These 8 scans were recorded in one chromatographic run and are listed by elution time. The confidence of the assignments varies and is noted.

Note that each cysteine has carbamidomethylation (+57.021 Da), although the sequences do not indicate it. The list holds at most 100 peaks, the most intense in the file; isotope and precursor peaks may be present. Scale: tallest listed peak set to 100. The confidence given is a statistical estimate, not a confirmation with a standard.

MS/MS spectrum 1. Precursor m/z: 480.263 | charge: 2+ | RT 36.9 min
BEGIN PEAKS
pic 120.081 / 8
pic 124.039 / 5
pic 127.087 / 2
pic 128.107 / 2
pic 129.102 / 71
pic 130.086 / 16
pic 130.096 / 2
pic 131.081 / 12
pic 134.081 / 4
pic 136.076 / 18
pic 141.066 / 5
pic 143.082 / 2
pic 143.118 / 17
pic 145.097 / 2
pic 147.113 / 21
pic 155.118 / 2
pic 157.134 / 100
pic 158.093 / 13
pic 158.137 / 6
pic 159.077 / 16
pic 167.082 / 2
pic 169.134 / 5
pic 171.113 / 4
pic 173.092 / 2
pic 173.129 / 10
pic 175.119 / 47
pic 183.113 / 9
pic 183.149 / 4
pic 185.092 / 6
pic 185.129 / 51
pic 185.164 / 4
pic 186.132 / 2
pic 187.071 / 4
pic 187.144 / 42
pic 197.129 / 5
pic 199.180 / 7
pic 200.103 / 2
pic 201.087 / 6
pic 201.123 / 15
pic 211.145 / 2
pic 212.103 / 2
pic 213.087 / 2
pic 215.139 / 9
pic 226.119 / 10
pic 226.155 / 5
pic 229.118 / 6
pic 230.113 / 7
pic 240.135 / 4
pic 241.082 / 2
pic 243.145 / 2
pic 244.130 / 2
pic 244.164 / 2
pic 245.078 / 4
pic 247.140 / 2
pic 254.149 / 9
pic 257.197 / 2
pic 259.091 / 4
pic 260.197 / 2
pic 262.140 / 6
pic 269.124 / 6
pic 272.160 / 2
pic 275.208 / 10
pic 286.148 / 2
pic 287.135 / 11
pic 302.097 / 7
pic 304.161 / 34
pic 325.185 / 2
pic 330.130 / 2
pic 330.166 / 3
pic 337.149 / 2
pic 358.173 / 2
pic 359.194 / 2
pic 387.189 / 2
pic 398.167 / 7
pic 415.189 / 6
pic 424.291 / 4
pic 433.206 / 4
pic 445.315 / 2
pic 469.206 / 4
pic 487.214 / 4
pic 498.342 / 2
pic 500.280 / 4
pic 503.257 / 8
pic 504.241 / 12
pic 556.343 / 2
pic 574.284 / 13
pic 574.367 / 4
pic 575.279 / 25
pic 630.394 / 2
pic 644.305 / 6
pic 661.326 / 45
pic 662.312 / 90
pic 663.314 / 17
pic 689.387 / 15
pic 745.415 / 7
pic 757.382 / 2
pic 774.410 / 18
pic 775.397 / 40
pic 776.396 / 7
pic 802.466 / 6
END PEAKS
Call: ALISAAQ[Deamidated]ER (prob. 99%)
Elemental formula: C40H70N12O15 | Share of listed intensity explained: 54% | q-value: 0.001
Peak annotations:
SA-28 internal	131.081
SA-18 internal	141.066
AA internal	143.082
a2	157.134
y1-17	158.093
a2 isotope	158.137
SA internal	159.077
AQ[Deamidated]-28 internal	173.092
IS-28 internal	173.129
y1	175.119
IS-18 internal	183.113
b2	185.129
b2 isotope	186.132
AQ[Deamidated] internal	201.087
IS internal	201.123
SAA-18 internal	212.103
SAA internal	230.113
Q[Deamidated]E-18 internal	241.082
ISA-18 internal	254.149
Q[Deamidated]E internal	259.091
ISA internal	272.160
y2-18	286.148
y2-17	287.135
y2	304.161
AQ[Deamidated]E internal	330.130
y3	433.206
y4-17	487.214
y4	504.241
y5	575.279
y6-18	644.305
y6	662.312
y6 isotope	663.314
y7-18	757.382
y7	775.397
y7 isotope	776.396

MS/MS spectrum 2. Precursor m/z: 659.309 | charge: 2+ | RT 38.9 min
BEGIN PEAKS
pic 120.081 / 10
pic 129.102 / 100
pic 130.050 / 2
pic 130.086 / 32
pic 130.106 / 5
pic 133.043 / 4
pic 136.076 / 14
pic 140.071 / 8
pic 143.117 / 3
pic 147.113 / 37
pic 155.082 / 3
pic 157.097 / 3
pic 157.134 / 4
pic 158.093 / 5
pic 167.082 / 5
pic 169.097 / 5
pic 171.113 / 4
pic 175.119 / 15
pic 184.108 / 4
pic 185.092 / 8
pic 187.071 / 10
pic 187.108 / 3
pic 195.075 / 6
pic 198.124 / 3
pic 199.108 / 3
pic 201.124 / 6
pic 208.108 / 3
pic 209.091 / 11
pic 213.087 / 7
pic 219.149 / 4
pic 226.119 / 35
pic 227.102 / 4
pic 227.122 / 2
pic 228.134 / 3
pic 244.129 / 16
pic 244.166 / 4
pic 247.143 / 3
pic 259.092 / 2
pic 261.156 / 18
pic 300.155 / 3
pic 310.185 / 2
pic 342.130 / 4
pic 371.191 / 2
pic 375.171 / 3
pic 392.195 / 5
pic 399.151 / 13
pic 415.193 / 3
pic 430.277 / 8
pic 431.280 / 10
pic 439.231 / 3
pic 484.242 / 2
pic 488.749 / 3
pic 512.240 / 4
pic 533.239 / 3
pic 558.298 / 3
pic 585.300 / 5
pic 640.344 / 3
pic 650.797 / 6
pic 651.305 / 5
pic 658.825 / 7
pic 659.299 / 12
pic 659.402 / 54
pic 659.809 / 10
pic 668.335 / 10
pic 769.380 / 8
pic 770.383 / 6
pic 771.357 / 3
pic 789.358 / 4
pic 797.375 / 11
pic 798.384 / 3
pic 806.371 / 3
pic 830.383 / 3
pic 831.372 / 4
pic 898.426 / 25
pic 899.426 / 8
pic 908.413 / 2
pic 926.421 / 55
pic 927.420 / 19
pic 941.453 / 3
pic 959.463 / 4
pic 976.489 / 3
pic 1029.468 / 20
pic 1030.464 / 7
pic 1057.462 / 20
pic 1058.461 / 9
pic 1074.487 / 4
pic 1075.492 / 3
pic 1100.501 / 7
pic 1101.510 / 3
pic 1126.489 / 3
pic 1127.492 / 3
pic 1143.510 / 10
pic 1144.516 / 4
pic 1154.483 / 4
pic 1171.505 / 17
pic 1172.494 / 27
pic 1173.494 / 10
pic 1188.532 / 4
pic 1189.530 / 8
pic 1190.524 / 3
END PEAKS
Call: ET[Dehydrated]EGLREEMNK (prob. 70%); E[Dehydrated]TEGLREEMNK (prob. 15%); anything else (prob. 15%)
Peak annotations, assuming the first:
y1-18	129.102
y1-17	130.086
y1-18 isotope	130.106
y1	147.113
a2	185.092
b2-18	195.075
b2	213.087
y2-17	244.129
y2	261.156
EGL internal	300.155
b3	342.130
y3-17	375.171
y3	392.195
b4	399.151
REE internal	415.193
a5	484.242
y8^2	488.749
b5	512.240
a6	640.344
prec-17^2	650.797
b6	668.335
a7	769.380
a7 isotope	770.383
y6-17	789.358
b7	797.375
b7 isotope	798.384
a8	898.426
a8 isotope	899.426
b8-18	908.413
b8	926.421
b8 isotope	927.420
y8-17	959.463
y8	976.489
a9	1029.468
a9 isotope	1030.464
b9	1057.462
b9 isotope	1058.461
a10	1143.510
a10 isotope	1144.516
b10-17	1154.483
b10	1171.505

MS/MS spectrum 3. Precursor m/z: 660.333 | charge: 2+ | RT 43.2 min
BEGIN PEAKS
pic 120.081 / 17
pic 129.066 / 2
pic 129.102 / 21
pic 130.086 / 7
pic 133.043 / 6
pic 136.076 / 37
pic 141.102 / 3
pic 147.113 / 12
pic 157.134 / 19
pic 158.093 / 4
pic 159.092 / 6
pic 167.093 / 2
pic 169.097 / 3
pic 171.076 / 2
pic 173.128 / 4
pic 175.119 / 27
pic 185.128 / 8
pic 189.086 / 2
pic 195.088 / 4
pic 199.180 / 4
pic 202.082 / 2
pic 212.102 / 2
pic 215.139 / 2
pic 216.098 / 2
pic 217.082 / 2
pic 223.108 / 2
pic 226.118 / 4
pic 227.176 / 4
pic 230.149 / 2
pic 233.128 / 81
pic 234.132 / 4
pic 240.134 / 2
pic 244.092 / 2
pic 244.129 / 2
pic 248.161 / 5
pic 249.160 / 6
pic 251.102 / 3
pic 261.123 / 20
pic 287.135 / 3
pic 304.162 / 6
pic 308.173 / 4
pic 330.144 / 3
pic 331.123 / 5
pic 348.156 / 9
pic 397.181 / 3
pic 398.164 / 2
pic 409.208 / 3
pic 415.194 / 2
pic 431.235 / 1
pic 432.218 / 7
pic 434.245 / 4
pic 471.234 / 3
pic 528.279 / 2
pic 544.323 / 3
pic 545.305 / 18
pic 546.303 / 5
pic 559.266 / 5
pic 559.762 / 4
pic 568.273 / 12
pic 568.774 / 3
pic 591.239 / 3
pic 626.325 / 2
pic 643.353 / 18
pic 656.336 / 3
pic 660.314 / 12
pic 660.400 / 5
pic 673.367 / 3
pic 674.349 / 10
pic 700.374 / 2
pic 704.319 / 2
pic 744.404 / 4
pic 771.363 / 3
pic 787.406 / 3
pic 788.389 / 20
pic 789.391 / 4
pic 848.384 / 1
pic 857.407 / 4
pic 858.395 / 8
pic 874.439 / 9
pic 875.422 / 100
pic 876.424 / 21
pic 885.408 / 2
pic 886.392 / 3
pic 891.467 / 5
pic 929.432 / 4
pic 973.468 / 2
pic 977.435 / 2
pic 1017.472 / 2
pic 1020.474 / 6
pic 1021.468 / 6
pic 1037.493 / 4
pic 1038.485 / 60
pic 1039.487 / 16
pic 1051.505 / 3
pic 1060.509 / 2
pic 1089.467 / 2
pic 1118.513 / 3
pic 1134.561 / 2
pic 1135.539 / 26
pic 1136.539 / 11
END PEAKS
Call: LAPYSNELQQ[Deamidated]R (prob. 99%)
Elemental formula: C57H90N16O20 | Share of listed intensity explained: 72%
Peak annotations:
immonium Y	136.076
AP-28 internal	141.102
a2	157.134
y1-17	158.093
AP internal	169.097
y1	175.119
b2	185.128
SN internal	202.082
NE-28 internal	216.098
YS-28 internal	223.108
PY-28 internal	233.128
PY-28 internal isotope	234.132
NE internal	244.092
YS internal	251.102
PY internal	261.123
y2-17	287.135
y2	304.162
PYS-18 internal	330.144
SNE internal	331.123
PYS internal	348.156
y3-17	415.194
y3	432.218
y4-17	528.279
y4	545.305
y4 isotope	546.303
y9-18^2	559.266
y9-18^2 isotope	559.762
y9^2	568.273
y9^2 isotope	568.774
PYSNE internal	591.239
y5-18	656.336
y5	674.349
y6-17	771.363
y6	788.389
y6 isotope	789.391
y7-18	857.407
y7-17	858.395
y7	875.422
y7 isotope	876.424
y8-18	1020.474
y8-17	1021.468
y8	1038.485
y8 isotope	1039.487
y9-17	1118.513
y9	1135.539
y9 isotope	1136.539

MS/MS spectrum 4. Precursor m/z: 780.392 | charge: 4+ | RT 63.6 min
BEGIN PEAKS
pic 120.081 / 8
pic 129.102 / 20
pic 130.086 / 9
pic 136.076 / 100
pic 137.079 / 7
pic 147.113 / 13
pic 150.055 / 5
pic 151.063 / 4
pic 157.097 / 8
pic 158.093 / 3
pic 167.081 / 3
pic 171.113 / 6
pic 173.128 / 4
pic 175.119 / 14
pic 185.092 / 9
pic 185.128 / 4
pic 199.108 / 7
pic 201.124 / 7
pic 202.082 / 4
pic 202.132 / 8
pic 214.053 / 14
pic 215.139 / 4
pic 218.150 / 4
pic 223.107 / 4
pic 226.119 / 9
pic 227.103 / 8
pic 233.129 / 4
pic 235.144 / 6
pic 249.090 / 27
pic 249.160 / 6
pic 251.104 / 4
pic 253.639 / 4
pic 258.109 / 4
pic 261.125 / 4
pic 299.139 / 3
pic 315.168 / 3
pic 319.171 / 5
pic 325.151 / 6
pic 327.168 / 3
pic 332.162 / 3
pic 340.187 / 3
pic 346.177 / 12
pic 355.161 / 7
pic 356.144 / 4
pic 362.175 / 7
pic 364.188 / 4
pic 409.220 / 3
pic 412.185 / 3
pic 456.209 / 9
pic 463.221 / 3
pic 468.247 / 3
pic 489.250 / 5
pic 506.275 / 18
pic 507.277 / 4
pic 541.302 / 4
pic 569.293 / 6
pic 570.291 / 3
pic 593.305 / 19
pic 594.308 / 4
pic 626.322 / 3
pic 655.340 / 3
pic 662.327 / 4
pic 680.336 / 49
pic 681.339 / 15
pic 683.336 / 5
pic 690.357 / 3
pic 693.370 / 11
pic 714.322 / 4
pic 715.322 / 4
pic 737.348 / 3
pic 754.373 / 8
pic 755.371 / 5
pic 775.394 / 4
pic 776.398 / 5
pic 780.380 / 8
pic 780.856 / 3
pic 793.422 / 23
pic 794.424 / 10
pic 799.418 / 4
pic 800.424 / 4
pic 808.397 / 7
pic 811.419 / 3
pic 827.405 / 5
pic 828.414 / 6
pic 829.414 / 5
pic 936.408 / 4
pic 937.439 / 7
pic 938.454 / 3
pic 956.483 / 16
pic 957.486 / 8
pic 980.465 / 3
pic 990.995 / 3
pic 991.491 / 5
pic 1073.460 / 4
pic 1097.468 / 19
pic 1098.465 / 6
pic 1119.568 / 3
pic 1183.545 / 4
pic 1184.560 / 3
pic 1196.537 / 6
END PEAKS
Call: TM[Oxidation]LTGSSGEPLKHITSPSASYYLSSPYAR as its M+1 isotope (prob. 90%)
Elemental formula: C137H213N35O46S | Share of listed intensity explained: 55% | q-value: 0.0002
Peak annotations:
immonium Y	136.076
immonium Y isotope	137.079
y1-17	158.093
LS-28 internal	173.128
y1	175.119
b2-64	185.092
EP-28 internal	199.108
LS internal	201.124
LT internal	215.139
SY-28 internal	223.107
EP internal	227.103
b2	249.090
SY internal	251.104
y4^2	253.639
M[Oxidation]L internal	261.125
y6-17^2	332.162
EPL internal	340.187
YLS-18 internal	346.177
b3	362.175
YLS internal	364.188
y3	409.220
b4	463.221
y4-17	489.250
y4	506.275
y4 isotope	507.277
y5	593.305
y5 isotope	594.308
y6-18	662.327
y6	680.336
y6 isotope	681.339
y7-17	776.398
y7	793.422
y7 isotope	794.424
y8	956.483
y8 isotope	957.486
b20-18^2	990.995
b20-18^2 isotope	991.491

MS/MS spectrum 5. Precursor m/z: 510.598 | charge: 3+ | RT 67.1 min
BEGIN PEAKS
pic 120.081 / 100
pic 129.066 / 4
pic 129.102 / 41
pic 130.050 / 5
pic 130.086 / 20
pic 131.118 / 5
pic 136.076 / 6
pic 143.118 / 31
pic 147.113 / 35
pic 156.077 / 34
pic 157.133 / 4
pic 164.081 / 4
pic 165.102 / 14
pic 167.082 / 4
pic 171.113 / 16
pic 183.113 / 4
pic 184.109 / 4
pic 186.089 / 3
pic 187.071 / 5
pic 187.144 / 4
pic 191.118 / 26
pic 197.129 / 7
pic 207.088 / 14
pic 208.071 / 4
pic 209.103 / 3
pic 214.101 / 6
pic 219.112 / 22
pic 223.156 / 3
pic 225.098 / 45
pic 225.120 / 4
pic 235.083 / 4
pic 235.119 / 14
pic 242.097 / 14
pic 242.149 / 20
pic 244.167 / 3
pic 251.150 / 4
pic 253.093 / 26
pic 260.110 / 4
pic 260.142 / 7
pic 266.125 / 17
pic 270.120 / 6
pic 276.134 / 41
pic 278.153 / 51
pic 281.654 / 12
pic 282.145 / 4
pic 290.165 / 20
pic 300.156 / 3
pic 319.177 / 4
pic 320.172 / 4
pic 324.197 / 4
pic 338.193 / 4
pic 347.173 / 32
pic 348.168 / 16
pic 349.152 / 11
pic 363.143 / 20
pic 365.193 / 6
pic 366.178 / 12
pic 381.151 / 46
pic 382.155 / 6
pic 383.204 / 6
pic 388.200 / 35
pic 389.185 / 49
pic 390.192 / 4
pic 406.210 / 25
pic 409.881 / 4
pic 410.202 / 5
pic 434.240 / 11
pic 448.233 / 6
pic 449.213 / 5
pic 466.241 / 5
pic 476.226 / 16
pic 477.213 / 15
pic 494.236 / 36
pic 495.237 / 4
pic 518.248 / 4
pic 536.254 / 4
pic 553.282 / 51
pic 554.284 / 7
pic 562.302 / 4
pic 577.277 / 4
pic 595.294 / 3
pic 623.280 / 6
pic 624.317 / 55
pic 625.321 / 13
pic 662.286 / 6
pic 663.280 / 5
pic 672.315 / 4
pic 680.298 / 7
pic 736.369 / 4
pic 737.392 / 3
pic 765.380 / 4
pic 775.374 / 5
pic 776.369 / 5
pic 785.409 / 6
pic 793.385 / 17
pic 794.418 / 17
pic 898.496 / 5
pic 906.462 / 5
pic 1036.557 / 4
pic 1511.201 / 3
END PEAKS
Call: LN[Deamidated]HQLEGLAFQMK (prob. 90%)
Elemental formula: C68H108N18O20S | Share of listed intensity explained: 74% | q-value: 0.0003
Peak annotations:
immonium F	120.081
y1-18	129.102
y1-17	130.086
GL-28 internal	143.118
y1	147.113
GL internal	171.113
EG internal	187.071
AF-28 internal	191.118
AF internal	219.112
N[Deamidated]H-28 internal	225.098
QL internal	242.149
N[Deamidated]H internal	253.093
y2-18	260.142
HQ internal	266.125
FQ internal	276.134
y2	278.153
LEG-18 internal	282.145
LEG internal	300.156
AFQ internal	347.173
b3-18	348.168
b3-17	349.152
b3	366.178
N[Deamidated]HQ internal	381.151
N[Deamidated]HQ internal isotope	382.155
y3-18	388.200
y3-17	389.185
y3-17 isotope	390.192
y3	406.210
a4	466.241
b4-18	476.226
b4-17	477.213
b4	494.236
b4 isotope	495.237
y4-17	536.254
y4	553.282
y4 isotope	554.284
y5	624.317
y5 isotope	625.321
b6	736.369
y6	737.392
b7-18	775.374
b7	793.385
y7	794.418
b8	906.462
y9	1036.557

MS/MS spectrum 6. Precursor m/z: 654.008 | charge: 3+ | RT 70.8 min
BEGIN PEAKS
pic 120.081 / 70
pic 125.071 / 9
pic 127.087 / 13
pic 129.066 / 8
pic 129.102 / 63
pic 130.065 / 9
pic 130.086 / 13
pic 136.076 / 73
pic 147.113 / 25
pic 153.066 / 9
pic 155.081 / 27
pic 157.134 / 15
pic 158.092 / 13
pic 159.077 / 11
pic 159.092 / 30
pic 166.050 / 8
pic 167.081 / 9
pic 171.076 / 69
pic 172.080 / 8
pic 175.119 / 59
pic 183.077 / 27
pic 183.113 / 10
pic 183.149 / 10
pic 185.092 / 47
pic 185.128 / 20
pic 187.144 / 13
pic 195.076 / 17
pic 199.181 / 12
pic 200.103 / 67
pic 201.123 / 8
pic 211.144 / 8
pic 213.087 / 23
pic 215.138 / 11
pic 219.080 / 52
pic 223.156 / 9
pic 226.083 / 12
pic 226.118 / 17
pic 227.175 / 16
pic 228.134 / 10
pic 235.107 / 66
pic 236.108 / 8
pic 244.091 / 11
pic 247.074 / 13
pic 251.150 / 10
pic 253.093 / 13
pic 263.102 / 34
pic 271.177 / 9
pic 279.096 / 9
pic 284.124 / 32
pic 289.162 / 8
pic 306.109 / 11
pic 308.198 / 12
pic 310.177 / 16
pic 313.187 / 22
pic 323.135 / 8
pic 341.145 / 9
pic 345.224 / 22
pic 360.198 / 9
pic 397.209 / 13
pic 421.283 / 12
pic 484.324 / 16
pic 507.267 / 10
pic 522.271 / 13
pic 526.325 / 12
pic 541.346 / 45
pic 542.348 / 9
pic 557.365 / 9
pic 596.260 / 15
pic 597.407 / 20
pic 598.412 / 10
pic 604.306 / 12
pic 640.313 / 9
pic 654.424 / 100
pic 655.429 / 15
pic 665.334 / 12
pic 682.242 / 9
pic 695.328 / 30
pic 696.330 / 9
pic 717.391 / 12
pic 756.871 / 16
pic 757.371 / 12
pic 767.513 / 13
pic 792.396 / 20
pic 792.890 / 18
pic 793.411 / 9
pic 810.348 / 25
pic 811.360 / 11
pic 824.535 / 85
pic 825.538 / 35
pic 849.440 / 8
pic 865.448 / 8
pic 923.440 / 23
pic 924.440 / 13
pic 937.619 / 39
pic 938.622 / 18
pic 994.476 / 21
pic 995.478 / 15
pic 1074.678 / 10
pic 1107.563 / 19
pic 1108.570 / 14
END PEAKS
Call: DPQGENEDHLGILGPVIR as its M+1 isotope (prob. 70%); DPQGEN[Deamidated]EDHLGILGPVIR (prob. 15%)
Peak annotations, assuming the first:
y1-17	158.092
y1	175.119
a2	185.092
b2-18	195.076
b2	213.087
y5^2	271.177
b3-18	323.135
b3	341.145
y4	484.324
y5	541.346
y5 isotope	542.348
y7	767.513
y8	824.535
y8 isotope	825.538
y16-17^2	865.448
y9	937.619
y9 isotope	938.622
y10	1074.678

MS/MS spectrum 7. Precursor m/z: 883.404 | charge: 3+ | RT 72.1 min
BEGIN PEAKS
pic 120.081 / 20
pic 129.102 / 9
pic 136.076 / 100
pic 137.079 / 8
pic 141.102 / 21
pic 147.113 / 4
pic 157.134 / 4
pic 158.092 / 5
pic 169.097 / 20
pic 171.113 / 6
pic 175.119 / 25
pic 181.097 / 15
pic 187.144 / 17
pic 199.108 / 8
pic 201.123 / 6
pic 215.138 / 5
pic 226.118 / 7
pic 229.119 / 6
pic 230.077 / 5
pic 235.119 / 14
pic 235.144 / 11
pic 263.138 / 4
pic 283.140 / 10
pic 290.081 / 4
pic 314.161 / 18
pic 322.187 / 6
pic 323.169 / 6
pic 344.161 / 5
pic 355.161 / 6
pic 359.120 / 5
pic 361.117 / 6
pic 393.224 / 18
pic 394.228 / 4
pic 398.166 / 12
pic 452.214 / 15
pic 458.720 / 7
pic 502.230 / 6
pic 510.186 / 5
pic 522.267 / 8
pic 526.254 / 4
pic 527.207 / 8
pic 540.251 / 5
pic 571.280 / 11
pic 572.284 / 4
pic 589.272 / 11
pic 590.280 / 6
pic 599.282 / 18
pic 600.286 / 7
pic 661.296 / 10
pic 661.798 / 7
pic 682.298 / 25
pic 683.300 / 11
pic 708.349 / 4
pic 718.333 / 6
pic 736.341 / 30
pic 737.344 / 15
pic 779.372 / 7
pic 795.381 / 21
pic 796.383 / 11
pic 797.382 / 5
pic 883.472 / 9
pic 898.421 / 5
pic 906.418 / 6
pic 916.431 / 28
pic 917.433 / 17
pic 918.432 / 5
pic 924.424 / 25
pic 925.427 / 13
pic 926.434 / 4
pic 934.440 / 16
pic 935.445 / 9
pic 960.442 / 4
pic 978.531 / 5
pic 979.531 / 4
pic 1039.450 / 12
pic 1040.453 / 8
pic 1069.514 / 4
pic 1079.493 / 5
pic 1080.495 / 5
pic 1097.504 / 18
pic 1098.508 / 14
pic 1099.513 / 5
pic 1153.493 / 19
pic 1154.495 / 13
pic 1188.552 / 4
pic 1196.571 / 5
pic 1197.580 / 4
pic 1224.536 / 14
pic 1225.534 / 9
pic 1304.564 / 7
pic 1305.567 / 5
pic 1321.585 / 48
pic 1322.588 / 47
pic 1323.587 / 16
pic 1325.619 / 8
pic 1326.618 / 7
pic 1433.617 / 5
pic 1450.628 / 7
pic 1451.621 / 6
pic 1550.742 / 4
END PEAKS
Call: HPPQEFPTYVEPANDEICEAFR as its M+2 isotope (prob. 99%)
Elemental formula: C118H168N30O38S | Share of listed intensity explained: 90% | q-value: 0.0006
Peak annotations:
immonium F	120.081
immonium Y	136.076
immonium Y isotope	137.079
PA-28 internal	141.102
y1-17	158.092
PA internal	169.097
PT-28 internal	171.113
y1	175.119
PT-18 internal	181.097
PT internal	199.108
VE-28 internal	201.123
PQ internal	226.118
VE internal	229.119
ND internal	230.077
b2	235.119
YV-28 internal	235.144
YV internal	263.138
PAN internal	283.140
CE internal	290.081
b3-18	314.161
y2	322.187
PPQ internal	323.169
PQE internal	355.161
NDE internal	359.120
CEA internal	361.117
y3	393.224
y3 isotope	394.228
PAND internal	398.166
PPQE internal	452.214
b8-18^2	458.720
PQEF internal	502.230
y4	522.267
PANDE internal	527.207
b9-18^2	540.251
b5	589.272
PTYVE internal	590.280
PPQEF internal	599.282
PPQEF internal isotope	600.286
y11^2	661.296
y11^2 isotope	661.798
y5	682.298
y5 isotope	683.300
a6	708.349
b6-18	718.333
b6	736.341
b6 isotope	737.344
y6	795.381
y6 isotope	796.383
y6 2nd isotope	797.382
y7-18	906.418
b8-18	916.431
b8-18 isotope	917.433
b8-18 2nd isotope	918.432
y7	924.424
y7 isotope	925.427
y7 2nd isotope	926.434
b8	934.440
b8 isotope	935.445
y8	1039.450
y8 isotope	1040.453
a9	1069.514
b9-18	1079.493
b9-18 isotope	1080.495
b9	1097.504
b9 isotope	1098.508
b9 2nd isotope	1099.513
y9	1153.493
y9 isotope	1154.495
b10	1196.571
b10 isotope	1197.580
y10	1224.536
y10 isotope	1225.534
y11-17	1304.564
y11-17 isotope	1305.567
y11	1321.585
y11 isotope	1322.588
y11 2nd isotope	1323.587
b11	1325.619
b11 isotope	1326.618
y12	1450.628
y12 isotope	1451.621

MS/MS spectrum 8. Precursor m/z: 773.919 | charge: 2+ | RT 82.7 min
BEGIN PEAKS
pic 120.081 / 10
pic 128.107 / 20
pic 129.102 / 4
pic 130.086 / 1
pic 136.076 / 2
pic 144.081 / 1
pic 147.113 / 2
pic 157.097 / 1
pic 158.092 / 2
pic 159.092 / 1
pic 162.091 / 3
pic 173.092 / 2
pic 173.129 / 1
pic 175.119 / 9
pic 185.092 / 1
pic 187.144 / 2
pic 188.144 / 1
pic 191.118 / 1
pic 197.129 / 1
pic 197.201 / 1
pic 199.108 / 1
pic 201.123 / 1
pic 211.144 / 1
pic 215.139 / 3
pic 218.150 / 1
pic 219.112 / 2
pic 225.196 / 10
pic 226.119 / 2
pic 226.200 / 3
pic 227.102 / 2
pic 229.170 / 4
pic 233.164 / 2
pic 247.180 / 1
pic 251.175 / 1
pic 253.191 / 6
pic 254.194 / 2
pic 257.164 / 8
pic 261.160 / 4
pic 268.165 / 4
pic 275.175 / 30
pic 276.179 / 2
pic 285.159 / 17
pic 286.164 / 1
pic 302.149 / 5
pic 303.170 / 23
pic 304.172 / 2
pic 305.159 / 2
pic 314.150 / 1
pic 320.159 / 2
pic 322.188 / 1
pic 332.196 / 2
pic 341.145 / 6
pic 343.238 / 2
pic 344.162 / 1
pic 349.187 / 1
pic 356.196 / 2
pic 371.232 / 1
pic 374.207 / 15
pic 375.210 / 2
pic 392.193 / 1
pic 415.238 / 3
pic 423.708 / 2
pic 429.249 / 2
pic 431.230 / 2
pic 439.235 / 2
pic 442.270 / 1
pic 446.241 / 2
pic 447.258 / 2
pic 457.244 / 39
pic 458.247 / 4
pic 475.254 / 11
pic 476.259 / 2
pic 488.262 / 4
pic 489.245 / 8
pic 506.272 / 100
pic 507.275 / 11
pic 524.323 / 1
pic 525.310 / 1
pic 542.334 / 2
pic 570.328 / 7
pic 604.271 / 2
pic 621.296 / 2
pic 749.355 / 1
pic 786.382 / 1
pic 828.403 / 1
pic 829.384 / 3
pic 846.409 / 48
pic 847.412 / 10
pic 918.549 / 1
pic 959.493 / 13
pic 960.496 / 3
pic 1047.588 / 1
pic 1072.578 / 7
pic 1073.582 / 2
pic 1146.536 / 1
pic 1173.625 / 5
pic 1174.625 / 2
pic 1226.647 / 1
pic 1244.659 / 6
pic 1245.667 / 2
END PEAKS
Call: [Acetyl]-LFATLLPQDPSFR (prob. 90%)
Elemental formula: C73H111N17O20 | Share of listed intensity explained: 83% | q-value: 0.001
Peak annotations:
immonium F	120.081
a1	128.107
PS-28 internal	157.097
y1-17	158.092
AT internal	173.092
y1	175.119
PS internal	185.092
TL-28 internal	187.144
FA-28 internal	191.118
TL-18 internal	197.129
LP internal	211.144
TL internal	215.139
FA internal	219.112
PQ internal	226.119
a2	275.175
a2 isotope	276.179
b2-18	285.159
b2-18 isotope	286.164
FAT-18 internal	302.149
b2	303.170
b2 isotope	304.172
y2-17	305.159
FAT internal	320.159
y2	322.188
PQD internal	341.145
b3-18	356.196
b3	374.207
b3 isotope	375.210
y3-17	392.193
y7^2	423.708
a4	447.258
b4-18	457.244
b4-18 isotope	458.247
b4	475.254
b4 isotope	476.259
y4-18	488.262
y4-17	489.245
y4	506.272
y4 isotope	507.275
b5-18	570.328
y5-17	604.271
y5	621.296
y6	749.355
y7-18	828.403
y7-17	829.384
y7	846.409
y7 isotope	847.412
y8	959.493
y8 isotope	960.496
y9	1072.578
y9 isotope	1073.582
y10	1173.625
y10 isotope	1174.625
y11-18	1226.647
y11	1244.659
y11 isotope	1245.667

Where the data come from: Protein digestion was performed with trypsin. Mass spectrometer: Q Exactive.